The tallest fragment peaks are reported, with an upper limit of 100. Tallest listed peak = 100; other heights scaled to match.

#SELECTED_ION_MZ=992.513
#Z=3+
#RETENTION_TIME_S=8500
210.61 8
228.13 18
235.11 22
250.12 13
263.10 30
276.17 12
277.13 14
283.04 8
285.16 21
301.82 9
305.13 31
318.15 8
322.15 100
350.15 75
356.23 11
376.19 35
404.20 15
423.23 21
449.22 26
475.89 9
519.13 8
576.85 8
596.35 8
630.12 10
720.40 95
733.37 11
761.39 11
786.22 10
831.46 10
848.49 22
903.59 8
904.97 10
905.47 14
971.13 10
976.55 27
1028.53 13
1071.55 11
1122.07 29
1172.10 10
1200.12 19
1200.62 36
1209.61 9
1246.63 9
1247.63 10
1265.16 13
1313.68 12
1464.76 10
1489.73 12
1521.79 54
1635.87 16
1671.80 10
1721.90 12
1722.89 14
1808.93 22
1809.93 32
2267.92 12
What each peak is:
mz,ion
322.15,a2
720.40,y6
350.15,b2
1521.79,y13
1200.62,y22 2+ M+1
1809.93,y16 M+1
1122.07,y20 2+
976.55,y8
449.22,b3
235.11,SF internal
848.49,y7
1808.93,y16
423.23,y3
285.16,VQG internal
1200.12,y22 2+
228.13,VQ internal
905.47,y16 2+ M+1
1722.89,y15 M+1
276.17,y2
1721.90,y15
1313.68,y24 2+
733.37,b6
1071.55,y19 2+
761.39,y13 2+
1464.76,y12
904.97,y16 2+
Sequence: WYVQGVTSFVSSLGC[Carbamidomethyl]NTLQKPTVFTR, probable, 90%
PTMs: carbamidomethylation on C15
Chemical formula: C135H207N35O39S
Monoisotopic mass: 2974.5011 Da
Intensity explained: 66%
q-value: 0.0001
From protein: Proproteinase E-like (LOC115591486, A0A671WL09)
Neutral mass: 2974.517 Da

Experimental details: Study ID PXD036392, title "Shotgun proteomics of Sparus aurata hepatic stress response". Taxonomy: Sparus aurata. Cleaved with trypsin. For these measurements the instrument was Q Exactive.